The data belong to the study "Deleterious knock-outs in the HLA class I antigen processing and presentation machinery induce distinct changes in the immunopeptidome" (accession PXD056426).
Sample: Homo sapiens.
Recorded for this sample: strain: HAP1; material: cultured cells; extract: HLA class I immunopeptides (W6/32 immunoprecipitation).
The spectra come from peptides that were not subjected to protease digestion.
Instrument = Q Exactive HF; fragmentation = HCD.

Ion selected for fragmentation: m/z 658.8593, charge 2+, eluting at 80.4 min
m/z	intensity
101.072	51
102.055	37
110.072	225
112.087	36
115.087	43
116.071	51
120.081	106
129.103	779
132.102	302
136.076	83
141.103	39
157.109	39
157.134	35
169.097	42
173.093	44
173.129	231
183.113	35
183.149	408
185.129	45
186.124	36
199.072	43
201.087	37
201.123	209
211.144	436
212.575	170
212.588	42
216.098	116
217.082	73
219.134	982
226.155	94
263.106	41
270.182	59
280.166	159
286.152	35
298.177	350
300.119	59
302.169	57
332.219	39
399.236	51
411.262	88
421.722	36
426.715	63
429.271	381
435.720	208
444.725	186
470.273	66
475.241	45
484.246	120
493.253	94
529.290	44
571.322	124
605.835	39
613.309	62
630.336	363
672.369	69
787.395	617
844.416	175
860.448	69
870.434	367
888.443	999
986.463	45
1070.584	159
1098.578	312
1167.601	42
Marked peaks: 132.102 = y1 +L; 219.134 = y2 +S; 332.219 = y3 +L; 429.271 = y4 +P; 286.152 = b2 +RE; 399.236 = b3 +I; 470.273 = b4 +A; 571.322 = b5 +T; 672.369 = b6 +T; 787.395 = b7 +D; 888.443 = b8 +T; 444.725 = b8 2+; 493.253 = b9 2+ +P; 1098.578 = b10 +L; 201.123 = y2-H2O; 411.262 = y4-H2O; 870.434 = b8-H2O; 435.720 = b8-H2O 2+; 484.246 = b9-H2O 2+; 1167.601 = b11-H2O; 860.448 = a8; 1070.584 = a10; 157.134 = int IA-CO; 173.093 = int AT; 183.149 = int PL-CO; 185.129 = int IA; 199.072 = int TD-H2O; 211.144 = int PL; 217.082 = int TD; 280.166 = int PLS-H2O; 298.177 = int PLS; 102.055 = immonium E; 112.087 = immonium R-NH3
Shortlist: {"REIATTDTPLSL": "99%"}
Mods: none; Calculated mass: 1315.6983 Da; Error: +4.3 ppm; Backbone bonds with an ion: 10 of 11; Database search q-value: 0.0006; Taxon: Homo sapiens; Precursor neutral mass: 1315.704 Da